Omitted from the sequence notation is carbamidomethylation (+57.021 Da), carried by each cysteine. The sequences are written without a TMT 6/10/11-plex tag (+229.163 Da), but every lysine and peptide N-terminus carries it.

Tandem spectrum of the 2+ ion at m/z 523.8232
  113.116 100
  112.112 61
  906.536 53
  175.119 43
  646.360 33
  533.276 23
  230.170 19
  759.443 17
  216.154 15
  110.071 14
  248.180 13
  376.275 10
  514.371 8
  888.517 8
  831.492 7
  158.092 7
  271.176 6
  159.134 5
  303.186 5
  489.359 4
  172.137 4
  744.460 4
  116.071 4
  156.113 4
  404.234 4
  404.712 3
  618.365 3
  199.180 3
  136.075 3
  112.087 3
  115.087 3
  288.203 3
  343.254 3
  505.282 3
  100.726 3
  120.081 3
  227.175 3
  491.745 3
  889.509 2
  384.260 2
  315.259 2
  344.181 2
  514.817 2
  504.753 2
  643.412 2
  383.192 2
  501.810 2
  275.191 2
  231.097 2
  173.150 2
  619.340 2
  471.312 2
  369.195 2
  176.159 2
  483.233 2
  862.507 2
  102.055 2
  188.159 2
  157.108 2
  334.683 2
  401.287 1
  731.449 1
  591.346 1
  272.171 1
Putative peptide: SSELLIR
Probability: 98%
Runners-up: none in contention
Molecular formula: C43[13C]4H84N11[15N]O14
Error: -1.5 ppm
Intensity explained: 33%
From protein: Histone H3mm18 (A0A8X6EH29)
Residues: 61-67
Measured neutral mass: 1045.632 Da
Explained peaks:
ion	m/z
immonium E	102.055
immonium R-NH3	112.087
y1-H2O	157.108
y1-NH3	158.092
y1	175.119
whole tag	230.170
y2-NH3	271.176
y2	288.203
y3-NH3	384.260
y3	401.287
b2	404.234
a3	505.282
y4	514.371
precursor-H2O²⁺	514.817
b3	533.276
a4	618.365
y5	643.412
b4	646.360
a5	731.449
b5	759.443

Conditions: Source species: Mus musculus. The sample: material: primary lung fibroblasts; tmt channels: control, hypoosmotic, hyperosmotic, low temperature, high temperature (duplicates) mixed in one run. The protease used was trypsin. Which instrument and fragmentation? Q Exactive and HCD.